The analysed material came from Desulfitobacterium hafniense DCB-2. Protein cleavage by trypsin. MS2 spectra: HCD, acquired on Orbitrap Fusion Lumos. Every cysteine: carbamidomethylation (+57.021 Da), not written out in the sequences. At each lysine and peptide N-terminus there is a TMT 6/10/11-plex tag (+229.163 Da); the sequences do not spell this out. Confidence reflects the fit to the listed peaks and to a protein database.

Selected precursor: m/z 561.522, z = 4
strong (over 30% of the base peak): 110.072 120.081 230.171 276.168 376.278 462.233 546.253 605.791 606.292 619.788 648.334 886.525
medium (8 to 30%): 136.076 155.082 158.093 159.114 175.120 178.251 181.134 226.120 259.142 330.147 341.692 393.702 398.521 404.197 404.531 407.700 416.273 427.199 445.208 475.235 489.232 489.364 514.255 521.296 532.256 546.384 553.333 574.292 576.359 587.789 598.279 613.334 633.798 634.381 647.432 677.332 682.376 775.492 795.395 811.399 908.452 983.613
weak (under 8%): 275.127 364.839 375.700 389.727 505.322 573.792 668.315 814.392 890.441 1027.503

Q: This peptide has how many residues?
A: It has 16 residues.

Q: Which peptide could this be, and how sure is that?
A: YM[Oxidation]HHYNFPPYSVGETR, probability 90%; alternatively YMH[Oxidation]HYNFPPYSVGETR, probability 5%
These differ only in where the modification sits.

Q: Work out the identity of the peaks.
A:
110.072,imm H
120.081,imm F
136.076,imm Y
158.093,y1-NH3
175.120,y1
230.171,cleaved tag
259.142,y2-NH3
275.127,int(HH)
276.168,y2
407.700,b4^2
445.208,y4-NH3
462.233,y4
489.232,b5^2
546.253,b6^2
613.334,b3-CH4SO
619.788,b7^2
648.334,y6
668.315,b8^2
677.332,b3
811.399,y7
814.392,b4
890.441,y8-H2O
908.452,y8
1027.503,b6-CH4SO